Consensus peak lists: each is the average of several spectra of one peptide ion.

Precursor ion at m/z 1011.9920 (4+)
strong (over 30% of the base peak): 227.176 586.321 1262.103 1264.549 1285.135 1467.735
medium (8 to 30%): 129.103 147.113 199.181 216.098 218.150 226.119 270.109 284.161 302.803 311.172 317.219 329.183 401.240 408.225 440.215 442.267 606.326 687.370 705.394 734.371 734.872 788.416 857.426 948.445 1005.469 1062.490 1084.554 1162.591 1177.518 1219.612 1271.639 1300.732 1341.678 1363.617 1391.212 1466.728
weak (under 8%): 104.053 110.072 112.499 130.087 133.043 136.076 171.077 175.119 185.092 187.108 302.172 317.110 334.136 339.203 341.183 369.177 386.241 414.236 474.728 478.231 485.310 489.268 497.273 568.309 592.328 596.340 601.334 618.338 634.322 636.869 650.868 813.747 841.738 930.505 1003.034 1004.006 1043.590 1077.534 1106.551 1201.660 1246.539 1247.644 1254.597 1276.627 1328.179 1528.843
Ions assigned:
* 147.11 = y1
* 218.15 = y2
* 317.22 = y3
* 489.27 = y5
* 586.32 = y6
* 687.37 = y7
* 788.42 = y8
* 948.45 = y9
* 474.73 = y9 2+
* 1005.47 = y10
* 1062.49 = y11
* 1177.52 = y12
* 1264.55 = y13
* 1363.62 = y14
* 386.24 = b4
* 485.31 = b5
* 705.39 = b7
* 930.51 = b9
* 1043.59 = b10
* 1201.66 = b12
* 601.33 = b12 2+
* 1300.73 = b13
* 650.87 = b13 2+
* 1528.84 = b15
* 1077.53 = b21 2+
* 1162.59 = b23 2+
* 1219.61 = b25 2+
* 1285.14 = b26 2+
* 1341.68 = b27 2+
* 1391.21 = b28 2+
* 129.10 = y1-H2O
* 130.09 = y1-NH3
* 414.24 = y4-H2O
* 568.31 = y6-H2O
* 1246.54 = y13-H2O
* 592.33 = b12-H2O 2+
* 187.11 = int(VS)
* 226.12 = int(PQ)
* 270.11 = int(PGD)
* 311.17 = int(QLS-H2O)
* 317.11 = int(SDGG)
* 329.18 = int(QLS)
* 339.20 = int(PQL)
* 369.18 = int(PGDV)
* 440.22 = int(PGDVA)
* 497.27 = int(PQLSA)
* 596.34 = int(PQLSAV)
* 104.05 = immonium M
* 110.07 = immonium H
* 133.04 = immonium C(cam)
* 136.08 = immonium Y
Plausible peptides:
- VKTGVGYPQLSAVVEC(cam)ADAAHGLGGMIVSDGGC(cam)TTPGDVAK (0.99)
Calculated mass: 4043.9391 Da
Stretches of unproven order: V1-G4, G6-Y7, P8-Q9, S11-A12, V14-E15, C16-H21, G22-L23, G37-D38

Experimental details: The sample comes from Escherichia coli. MS2 fragmentation method: HCD.